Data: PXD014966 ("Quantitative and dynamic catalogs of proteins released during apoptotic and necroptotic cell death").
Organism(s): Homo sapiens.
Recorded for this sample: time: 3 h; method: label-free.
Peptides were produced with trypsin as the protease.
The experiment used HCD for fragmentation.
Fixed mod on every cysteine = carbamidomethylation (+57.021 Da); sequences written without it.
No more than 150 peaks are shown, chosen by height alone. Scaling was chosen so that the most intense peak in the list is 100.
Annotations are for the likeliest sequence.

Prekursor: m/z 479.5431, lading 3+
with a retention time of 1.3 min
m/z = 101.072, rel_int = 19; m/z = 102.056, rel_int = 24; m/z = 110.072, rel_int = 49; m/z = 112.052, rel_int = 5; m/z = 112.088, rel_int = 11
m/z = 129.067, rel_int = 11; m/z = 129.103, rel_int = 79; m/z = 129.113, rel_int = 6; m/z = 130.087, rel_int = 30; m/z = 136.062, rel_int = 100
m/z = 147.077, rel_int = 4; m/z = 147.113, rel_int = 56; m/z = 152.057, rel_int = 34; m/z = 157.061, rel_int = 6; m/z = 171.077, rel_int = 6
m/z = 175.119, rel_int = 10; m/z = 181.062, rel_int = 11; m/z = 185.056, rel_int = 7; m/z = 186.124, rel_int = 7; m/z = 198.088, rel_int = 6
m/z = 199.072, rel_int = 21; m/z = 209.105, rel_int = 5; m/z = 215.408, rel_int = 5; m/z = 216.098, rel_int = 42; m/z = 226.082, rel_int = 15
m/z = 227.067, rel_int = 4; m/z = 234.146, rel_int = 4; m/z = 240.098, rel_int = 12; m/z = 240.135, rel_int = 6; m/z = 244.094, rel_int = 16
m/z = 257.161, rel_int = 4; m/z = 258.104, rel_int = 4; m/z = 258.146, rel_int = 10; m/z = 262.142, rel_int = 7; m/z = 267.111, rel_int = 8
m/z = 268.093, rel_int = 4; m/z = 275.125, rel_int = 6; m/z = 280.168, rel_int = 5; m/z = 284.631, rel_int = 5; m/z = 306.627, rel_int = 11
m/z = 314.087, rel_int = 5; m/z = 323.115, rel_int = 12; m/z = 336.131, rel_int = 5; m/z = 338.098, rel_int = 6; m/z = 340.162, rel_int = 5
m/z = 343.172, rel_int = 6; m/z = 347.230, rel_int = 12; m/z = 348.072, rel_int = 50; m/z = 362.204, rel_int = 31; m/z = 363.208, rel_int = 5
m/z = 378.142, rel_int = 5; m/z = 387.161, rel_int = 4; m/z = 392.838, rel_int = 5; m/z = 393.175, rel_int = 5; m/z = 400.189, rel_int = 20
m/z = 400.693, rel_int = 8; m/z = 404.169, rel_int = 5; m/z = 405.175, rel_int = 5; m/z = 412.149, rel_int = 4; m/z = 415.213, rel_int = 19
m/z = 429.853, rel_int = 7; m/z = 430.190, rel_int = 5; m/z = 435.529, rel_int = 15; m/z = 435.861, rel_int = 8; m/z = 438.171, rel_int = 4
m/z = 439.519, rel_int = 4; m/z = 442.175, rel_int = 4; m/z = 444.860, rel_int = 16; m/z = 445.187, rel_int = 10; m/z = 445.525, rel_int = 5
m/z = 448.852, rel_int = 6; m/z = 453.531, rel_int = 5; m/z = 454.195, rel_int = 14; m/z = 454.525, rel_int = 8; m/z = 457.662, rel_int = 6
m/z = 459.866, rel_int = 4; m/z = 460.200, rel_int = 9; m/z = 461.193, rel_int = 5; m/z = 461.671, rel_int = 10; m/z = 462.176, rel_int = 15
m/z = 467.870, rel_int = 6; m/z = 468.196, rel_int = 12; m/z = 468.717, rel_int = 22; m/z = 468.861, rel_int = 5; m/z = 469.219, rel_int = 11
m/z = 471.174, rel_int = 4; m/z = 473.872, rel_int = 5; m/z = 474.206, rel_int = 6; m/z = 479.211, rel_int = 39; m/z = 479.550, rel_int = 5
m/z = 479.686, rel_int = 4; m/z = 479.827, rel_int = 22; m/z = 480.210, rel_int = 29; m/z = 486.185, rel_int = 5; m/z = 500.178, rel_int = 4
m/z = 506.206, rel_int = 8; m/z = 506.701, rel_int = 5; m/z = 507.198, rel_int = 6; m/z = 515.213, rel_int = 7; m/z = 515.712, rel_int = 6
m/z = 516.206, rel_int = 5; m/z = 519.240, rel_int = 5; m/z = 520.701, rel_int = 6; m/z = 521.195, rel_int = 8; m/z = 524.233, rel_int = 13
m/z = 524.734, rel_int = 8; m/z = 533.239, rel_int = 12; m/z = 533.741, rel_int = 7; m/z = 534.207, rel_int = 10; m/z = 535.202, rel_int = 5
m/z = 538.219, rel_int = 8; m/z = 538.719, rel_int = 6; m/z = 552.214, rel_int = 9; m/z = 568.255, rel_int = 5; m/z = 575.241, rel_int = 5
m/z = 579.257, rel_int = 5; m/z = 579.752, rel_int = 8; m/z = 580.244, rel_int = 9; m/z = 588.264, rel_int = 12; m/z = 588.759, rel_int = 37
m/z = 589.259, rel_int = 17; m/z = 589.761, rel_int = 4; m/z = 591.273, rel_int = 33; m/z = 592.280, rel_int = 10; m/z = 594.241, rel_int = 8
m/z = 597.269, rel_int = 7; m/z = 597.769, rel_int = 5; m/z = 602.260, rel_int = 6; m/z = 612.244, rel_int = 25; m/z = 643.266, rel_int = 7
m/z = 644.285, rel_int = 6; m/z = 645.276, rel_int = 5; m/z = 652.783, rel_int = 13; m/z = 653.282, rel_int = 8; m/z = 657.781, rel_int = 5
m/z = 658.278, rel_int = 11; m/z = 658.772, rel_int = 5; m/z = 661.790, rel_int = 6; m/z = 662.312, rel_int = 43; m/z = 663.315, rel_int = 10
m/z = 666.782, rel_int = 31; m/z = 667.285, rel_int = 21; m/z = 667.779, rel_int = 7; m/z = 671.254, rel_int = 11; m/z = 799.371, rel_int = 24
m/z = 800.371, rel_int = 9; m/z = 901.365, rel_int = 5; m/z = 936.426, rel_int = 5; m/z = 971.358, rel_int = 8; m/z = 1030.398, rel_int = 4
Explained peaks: 101.072 (immonium Q); 102.056 (immonium E); 110.072 (immonium H); 129.103 (y1-H2O); 130.087 (y1-NH3); 147.113 (y1); 216.098 (a2); 226.082 (b2-H2O); 227.067 (b2-NH3); 244.094 (b2); 257.161 (y2-H2O); 258.146 (y2-NH3); 362.204 (y3); 363.208 (y3 13C); 400.189 (y8^2+); 400.693 (y8^2+ 13C); 404.169 (int(EHH)); 460.200 (y4-NH3); 468.717 (y9^2+); 469.219 (y9^2+ 13C); 473.872 (p-NH3^3+); 474.206 (p-NH3^3+ 13C); 524.233 (y10-H2O^2+); 524.734 (y10-H2O^2+ 13C); 533.239 (y10^2+); 533.741 (y10^2+ 13C); 538.219 (b10^2+); 538.719 (b10^2+ 13C); 588.264 (y11-H2O^2+); 588.759 (y11-NH3^2+); 589.259 (y11-NH3^2+ 13C); 589.761 (y11-NH3^2+ 13C2); 591.273 (y6); 592.280 (y6 13C); 597.269 (y11^2+); 597.769 (y11^2+ 13C); 652.783 (y12-H2O^2+); 653.282 (y12-H2O^2+ 13C); 661.790 (y12^2+); 662.312 (y7); 663.315 (y7 13C); 799.371 (y8); 800.371 (y8 13C); 936.426 (y9)
Interpretation: NEQEHHAGGDSQK [99%]
Chemical formula: C56H85N21O24; Bond coverage: 9 of 12; Protein: N-acetylgalactosaminyltransferase 7 (GALNT7, Q86SF2); Location: 93-105; Taxon: Homo sapiens; Observed mass: 1435.607 Da; Order taken from the database: G8-D10, S11-Q12